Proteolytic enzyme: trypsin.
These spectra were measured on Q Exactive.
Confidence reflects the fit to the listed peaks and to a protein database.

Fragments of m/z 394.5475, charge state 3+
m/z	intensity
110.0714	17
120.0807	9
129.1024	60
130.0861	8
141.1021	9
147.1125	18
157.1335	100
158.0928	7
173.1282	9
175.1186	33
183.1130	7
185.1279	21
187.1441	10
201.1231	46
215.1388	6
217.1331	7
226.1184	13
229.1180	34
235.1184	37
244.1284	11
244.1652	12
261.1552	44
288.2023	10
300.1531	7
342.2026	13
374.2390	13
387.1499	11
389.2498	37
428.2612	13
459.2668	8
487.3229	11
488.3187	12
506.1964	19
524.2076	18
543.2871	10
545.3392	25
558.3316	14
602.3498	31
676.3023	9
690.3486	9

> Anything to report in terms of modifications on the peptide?
None to report.

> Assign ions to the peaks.
- 175.1186: y1
- 288.2023: y2
- 389.2498: y3
- 488.3187: y4
- 545.3392: y5
- 235.1184: b2
- 524.2076: b5
- 158.0928: y1-NH3
- 506.1964: b5-H2O
- 676.3023: b7-H2O
- 387.1499: int. PSSD
- 110.0714: imm(H)

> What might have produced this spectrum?
HPSSDLGVTLR
Conf.: 99%
Likely interfering peptide: ALDLINK (2+), giving y1 147.1125, b2 185.1279, y2 261.1552, b3 300.1531, y3 374.2390, y4 487.3229, y5 602.3498